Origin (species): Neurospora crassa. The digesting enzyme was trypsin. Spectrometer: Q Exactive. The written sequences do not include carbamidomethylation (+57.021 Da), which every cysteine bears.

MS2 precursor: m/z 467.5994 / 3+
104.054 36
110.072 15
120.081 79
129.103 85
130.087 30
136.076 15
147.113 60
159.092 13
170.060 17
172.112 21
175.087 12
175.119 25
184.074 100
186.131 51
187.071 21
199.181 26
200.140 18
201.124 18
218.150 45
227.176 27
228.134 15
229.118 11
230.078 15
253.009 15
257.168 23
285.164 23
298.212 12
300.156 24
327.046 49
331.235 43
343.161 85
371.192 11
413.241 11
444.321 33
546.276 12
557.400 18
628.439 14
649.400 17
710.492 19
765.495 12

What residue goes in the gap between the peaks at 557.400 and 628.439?
The step is 71.039; alanine (A) has residue mass 71.037 and matches it.

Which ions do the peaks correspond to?
129.103: y1-H2O | 343.161: b3 | 147.113: y1 | 218.150: y2 | 331.235: y3 | 104.054: M immonium | 444.321: y4 | 130.087: y1-NH3 | 300.156: int. DAL | 200.140: a2 | 201.124: y2-NH3 | 557.400: y5 | 228.134: b2 | 628.439: y6 | 298.212: int. ALI | 371.192: int. ADAL | 413.241: int. DALI

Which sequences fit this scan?
* LNDLMADALILAK, 0.99

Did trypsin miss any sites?
None.

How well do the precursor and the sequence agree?
The calculated m/z comes out at 467.5988, for an error of +1.3 ppm.

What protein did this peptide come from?
Glycylpeptide N-tetradecanoyltransferase (gtt-1, Q7S3C8), residues 491 to 503.

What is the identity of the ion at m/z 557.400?
mz=557.400; ion=y5; description=the last 5 residues (LILAK), charge 1+